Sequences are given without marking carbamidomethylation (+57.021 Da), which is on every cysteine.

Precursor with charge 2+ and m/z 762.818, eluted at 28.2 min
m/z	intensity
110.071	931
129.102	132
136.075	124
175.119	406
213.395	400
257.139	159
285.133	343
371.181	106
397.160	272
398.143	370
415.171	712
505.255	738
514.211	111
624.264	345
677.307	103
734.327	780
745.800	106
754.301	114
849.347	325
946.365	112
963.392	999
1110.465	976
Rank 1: YNHFNDGGDCGLR
Chance of being right: 99%
Molecular formula: C63H89N21O22S
Cleavages seen: 8 of 12
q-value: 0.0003
Measured neutral mass: 1523.621 Da
Fragment annotation: 175.12: y1+, 505.26: y4+, 677.31: y6+, 734.33: y7+, 849.35: y8+, 963.39: y9+, 1110.47: y10+, 624.26: y11++, 415.17: b3+, 946.37: y9-NH3+, 397.16: b3-H2O+, 398.14: b3-NH3+, 754.30: precursor-NH3++, 257.14: int(HF-CO), 285.13: int(HF), 110.07: Imm-H, 136.08: Imm-Y

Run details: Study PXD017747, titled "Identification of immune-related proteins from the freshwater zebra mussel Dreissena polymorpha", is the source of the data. The sample comes from Dreissena polymorpha. Proteolysis was carried out with trypsin. These spectra were measured on Q Exactive HF.